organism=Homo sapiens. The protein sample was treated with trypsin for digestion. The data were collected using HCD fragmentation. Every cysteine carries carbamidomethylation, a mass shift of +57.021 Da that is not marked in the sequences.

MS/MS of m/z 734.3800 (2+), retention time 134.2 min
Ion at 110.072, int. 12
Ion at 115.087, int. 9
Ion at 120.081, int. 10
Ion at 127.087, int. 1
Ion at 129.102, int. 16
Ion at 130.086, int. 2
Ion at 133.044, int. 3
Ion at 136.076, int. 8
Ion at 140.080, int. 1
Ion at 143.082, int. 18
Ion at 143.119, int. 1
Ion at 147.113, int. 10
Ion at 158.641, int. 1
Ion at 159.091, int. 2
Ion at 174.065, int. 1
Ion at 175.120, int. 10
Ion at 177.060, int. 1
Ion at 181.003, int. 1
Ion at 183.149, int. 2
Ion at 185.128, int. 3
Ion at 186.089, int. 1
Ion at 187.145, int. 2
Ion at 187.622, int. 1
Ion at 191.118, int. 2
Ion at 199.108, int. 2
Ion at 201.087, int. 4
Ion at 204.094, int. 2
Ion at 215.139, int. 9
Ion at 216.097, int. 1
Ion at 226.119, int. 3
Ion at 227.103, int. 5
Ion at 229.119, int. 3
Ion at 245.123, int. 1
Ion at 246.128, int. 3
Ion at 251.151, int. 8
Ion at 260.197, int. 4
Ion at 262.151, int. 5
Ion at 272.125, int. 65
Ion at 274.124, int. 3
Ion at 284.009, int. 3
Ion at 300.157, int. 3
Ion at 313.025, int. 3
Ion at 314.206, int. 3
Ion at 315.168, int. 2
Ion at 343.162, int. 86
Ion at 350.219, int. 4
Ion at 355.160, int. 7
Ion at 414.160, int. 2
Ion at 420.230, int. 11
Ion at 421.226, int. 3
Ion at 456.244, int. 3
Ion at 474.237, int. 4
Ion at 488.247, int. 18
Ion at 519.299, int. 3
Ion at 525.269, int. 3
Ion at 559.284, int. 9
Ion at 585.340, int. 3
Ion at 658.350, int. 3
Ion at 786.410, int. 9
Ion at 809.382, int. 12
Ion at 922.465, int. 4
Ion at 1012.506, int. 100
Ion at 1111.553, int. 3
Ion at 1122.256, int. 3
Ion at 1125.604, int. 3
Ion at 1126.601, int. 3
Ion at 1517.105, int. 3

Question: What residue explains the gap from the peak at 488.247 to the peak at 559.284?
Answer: Difference 71.037, in line with alanine (A) (residue mass 71.037).

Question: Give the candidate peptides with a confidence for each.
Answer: [Carbamyl]-VEALPEQVAPESR (0.99)

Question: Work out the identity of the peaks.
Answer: y9 = 1012.506, b3 = 343.162, b2 = 272.125, b1 = 143.082, y4 = 488.247, y1 = 175.120, y7 = 786.410, a1 = 115.087, y5 = 559.284, internal-PEQ = 355.160, y2 = 262.151, internal-PE = 227.103, internal-EA = 201.087, y6 = 658.350, b4 = 456.244, internal-PEQVA = 525.269, internal-AL = 185.128, a3 = 315.168, internal-PE-CO = 199.108, y2-NH3 = 245.123

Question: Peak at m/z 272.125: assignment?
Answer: Ion: b2. m/z: 272.125. Corresponds to the first 2 residues (VE), charge 1+.